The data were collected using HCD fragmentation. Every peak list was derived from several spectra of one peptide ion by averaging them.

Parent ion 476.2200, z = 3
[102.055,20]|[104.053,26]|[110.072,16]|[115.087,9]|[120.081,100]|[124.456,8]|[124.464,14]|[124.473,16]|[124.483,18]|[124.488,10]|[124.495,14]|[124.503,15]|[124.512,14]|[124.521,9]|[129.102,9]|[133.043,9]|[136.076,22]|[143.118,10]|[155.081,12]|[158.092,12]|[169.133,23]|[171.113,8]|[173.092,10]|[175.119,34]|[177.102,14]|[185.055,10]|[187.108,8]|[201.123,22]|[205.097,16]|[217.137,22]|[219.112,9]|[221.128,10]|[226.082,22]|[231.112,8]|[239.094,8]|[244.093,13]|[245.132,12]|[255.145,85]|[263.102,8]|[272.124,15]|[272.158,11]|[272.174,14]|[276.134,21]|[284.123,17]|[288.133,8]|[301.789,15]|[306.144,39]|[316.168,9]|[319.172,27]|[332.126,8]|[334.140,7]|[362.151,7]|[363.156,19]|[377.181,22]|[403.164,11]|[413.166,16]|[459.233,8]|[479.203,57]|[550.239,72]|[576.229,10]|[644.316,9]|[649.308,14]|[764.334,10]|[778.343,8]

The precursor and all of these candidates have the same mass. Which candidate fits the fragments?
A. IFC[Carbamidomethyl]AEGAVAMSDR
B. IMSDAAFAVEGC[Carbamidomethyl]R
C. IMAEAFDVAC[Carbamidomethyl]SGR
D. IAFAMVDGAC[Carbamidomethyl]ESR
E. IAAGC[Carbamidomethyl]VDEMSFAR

C
Matches (b and y ions) = 2 for A, 2 for B, 9 for C, 1 for D and 2 for E.

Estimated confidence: high, 99%
Assigned peaks: imm. E (102.06); imm. M (104.05); imm. F (120.08); imm. C(cam) (133.04); y1-NH3 (158.09); y1 (175.12); a2 (217.14); b2 (245.13); AEA internal (272.12); b3 (316.17); y3 (319.17); MAE internal (332.13); AFD internal (334.14); MAEA internal (403.16); y4 (479.20); y5 (550.24); y6 (649.31); y7 (764.33); b7 (778.34)